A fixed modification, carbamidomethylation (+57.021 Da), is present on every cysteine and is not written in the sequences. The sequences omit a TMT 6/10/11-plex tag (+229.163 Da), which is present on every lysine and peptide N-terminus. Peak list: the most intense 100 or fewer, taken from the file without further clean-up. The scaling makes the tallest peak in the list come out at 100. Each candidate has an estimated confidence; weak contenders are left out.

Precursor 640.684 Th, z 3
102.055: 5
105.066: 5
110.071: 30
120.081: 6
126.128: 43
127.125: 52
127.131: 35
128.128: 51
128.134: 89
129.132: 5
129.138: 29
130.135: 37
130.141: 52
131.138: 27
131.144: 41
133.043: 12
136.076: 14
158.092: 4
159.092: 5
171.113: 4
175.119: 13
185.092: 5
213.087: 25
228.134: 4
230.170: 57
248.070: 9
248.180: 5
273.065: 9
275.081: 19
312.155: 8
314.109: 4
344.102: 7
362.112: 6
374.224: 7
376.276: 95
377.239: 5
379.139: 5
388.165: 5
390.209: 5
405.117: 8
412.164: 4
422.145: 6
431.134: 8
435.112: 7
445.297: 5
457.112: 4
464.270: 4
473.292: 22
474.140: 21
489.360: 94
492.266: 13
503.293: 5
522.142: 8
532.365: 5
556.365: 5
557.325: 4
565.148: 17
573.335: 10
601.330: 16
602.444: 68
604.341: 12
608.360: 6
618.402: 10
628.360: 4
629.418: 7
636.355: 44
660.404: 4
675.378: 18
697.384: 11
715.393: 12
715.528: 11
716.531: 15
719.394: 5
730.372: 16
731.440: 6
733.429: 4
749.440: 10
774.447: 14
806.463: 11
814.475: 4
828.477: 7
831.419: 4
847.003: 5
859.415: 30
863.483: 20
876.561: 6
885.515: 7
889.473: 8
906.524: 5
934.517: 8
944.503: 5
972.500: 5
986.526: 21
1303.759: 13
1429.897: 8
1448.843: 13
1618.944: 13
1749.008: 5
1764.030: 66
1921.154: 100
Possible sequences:
1. GSVYIGGAPDVATLTGGR, 0.99
Modifications: only the fixed ones | Calculated mass: 1919.0315 Da | Species: Homo sapiens
Peak annotations: [(128.13, "reporter"), (230.17, "whole tag"), (130.14, "reporter"), (127.13, "reporter"), (128.13, "reporter"), (636.36, "b4"), (126.13, "reporter"), (131.14, "reporter"), (130.14, "reporter"), (127.13, "reporter"), (129.14, "reporter"), (131.14, "reporter"), (473.29, "b3"), (986.53, "y10"), (863.48, "b7"), (675.38, "y7"), (136.08, "imm Y"), (774.45, "y8"), (175.12, "y1"), (604.34, "y6"), (806.46, "b6"), (749.44, "b5"), (889.47, "y9"), (934.52, "b8"), (374.22, "b2"), (608.36, "a4"), (390.21, "y4"), (503.29, "y5"), (445.30, "a3"), (906.52, "a8"), (129.13, "reporter"), (158.09, "y1-NH3")]

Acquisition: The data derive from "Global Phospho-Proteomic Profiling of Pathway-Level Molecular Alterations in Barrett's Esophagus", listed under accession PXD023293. The specimen is from Homo sapiens. Digestion protease: trypsin. Acquisition was done on Q Exactive HF-X. Fragments with a clear isotope pattern were recalculated as singly charged ions.